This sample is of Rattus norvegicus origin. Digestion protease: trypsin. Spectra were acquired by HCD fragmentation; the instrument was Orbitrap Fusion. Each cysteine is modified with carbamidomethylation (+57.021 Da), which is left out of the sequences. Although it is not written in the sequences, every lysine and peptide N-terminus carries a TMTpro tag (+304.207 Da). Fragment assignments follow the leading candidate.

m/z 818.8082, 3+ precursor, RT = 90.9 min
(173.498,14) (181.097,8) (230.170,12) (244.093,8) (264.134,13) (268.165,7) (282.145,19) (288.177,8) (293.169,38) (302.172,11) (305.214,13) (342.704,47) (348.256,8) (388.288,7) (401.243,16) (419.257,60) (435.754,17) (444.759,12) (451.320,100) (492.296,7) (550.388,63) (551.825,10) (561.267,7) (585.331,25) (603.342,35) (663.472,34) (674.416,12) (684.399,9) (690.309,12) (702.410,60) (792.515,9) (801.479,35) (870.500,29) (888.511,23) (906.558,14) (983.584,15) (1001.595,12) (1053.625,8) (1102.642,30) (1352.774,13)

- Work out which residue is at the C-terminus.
  Lysine, i.e. K.

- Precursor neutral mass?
  In daltons, 2453.403, from (m/z − 1.00728) × 3.

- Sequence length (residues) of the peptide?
  17 residues.

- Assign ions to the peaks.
  451.320 y_1 +K; 550.388 y_2 +V; 663.472 y_3 +L; 792.515 y_4 +E; 906.558 y_5 +N; 1053.625 y_6 +F; 1352.774 y_9 +PTT; 419.257 b_1 +N; 603.342 b_3 +PS; 702.410 b_4 +V; 801.479 b_5 +V; 888.511 b_6 +S; 1001.595 b_7 +L; 1102.642 b_8 +T; 585.331 b_3-H2O; 684.399 b_4-H2O; 870.500 b_6-H2O; 983.584 b_7-H2O; 674.416 a_4; 244.093 internal NE; 302.172 internal SLT; 401.243 internal VSLT; 561.267 internal PTTFN; 690.309 internal PTTFNE; 305.214 tag ion

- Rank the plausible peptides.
  NPSVVSLTPTTFNELVK
How sure: near certain

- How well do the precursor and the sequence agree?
  From the calculated m/z, 818.8082, an error of 0.0 ppm follows.

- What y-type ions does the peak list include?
  y1, y2, y3, y4, y5, y6 and y9.

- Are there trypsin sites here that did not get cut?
  None present.

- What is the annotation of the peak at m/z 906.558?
  m/z 906.558 is identified as y_5, representing the last 5 residues (NELVK), charge 1+.